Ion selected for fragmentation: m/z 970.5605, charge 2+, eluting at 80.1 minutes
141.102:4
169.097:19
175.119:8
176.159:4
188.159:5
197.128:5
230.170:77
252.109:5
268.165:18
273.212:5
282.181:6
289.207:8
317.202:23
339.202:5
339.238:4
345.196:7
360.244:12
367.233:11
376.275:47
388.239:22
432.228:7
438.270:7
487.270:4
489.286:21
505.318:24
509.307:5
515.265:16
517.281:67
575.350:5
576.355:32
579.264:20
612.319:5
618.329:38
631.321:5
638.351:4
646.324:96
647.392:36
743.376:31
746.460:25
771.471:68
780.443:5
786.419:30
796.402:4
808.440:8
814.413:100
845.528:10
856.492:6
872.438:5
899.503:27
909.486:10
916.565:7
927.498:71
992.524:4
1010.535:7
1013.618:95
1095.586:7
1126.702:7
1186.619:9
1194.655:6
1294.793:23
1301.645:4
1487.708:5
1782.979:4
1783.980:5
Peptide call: (+229.16)-SAEEPAIPAVVAAEK(+229.16) 99%
Modifications: a TMT 6/10/11-plex tag on the N-terminus and a TMT 6/10/11-plex tag on K15; Calculated mass: 1939.1032 Da; Mass error: +1.7 ppm; Backbone bonds with an ion: 14 of 14; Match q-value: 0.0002; Taxon: Drosophila melanogaster; Stretches of unproven order: none
Fragment annotation:
141.102:4 int PA-CO
169.097:19 int PA
175.119:8 ?
176.159:4 ?
188.159:5 ?
197.128:5 ?
230.170:77 whole tag
252.109:5 ?
268.165:18 int PAV
273.212:5 ?
282.181:6 int PAI
289.207:8 a1
317.202:23 b1
339.202:5 ?
339.238:4 ?
345.196:7 ?
360.244:12 a2
367.233:11 int PAVV
376.275:47 y1
388.239:22 b2
432.228:7 ?
438.270:7 int PAVVA
487.270:4 ?
489.286:21 a3
505.318:24 y2
509.307:5 int PAVVAA
515.265:16 ?
517.281:67 b3
575.350:5 ?
576.355:32 y3
579.264:20 ?
612.319:5 ?
618.329:38 a4
631.321:5 ?
638.351:4 ?
646.324:96 b4
647.392:36 y4
743.376:31 b5
746.460:25 y5
771.471:68 ?
780.443:5 ?
786.419:30 a6
796.402:4 b6-H2O
808.440:8 ?
814.413:100 b6
845.528:10 y6
856.492:6 ?
872.438:5 ?
899.503:27 a7
909.486:10 b7-H2O
916.565:7 y7
927.498:71 b7
992.524:4 ?
1010.535:7 ?
1013.618:95 y8
1095.586:7 b9
1126.702:7 y9
1186.619:9 ?
1194.655:6 b10
1294.793:23 y11
1301.645:4 ?
1487.708:5 ?
1782.979:4 ?
1783.980:5 ?
Likely interfering peptide: (+229.16)-DSM(+15.99)PPVTTHNVADDWNDPVLSSIR/3 at m/z 971.14, with 175.119 y1, 432.228 b2, 575.350 y5, 579.264 b3, 771.471 y7, 872.438 b6, 1186.619 y10, 1301.645 y11, 1487.708 y13

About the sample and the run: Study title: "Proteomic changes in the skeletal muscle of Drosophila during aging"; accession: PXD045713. Sampled organism(s): Drosophila melanogaster. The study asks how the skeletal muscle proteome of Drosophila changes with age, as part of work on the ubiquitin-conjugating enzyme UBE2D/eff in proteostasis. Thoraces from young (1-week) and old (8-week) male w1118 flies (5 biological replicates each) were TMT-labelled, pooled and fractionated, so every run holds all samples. Sample conditions: run type: fraction series; strain: w1118; material: thorax (skeletal muscle), male; mixed conditions: age 1 week and 8 weeks; fraction: 8. Digestion was done with trypsin. Instrument: Orbitrap Fusion; fragmentation: HCD.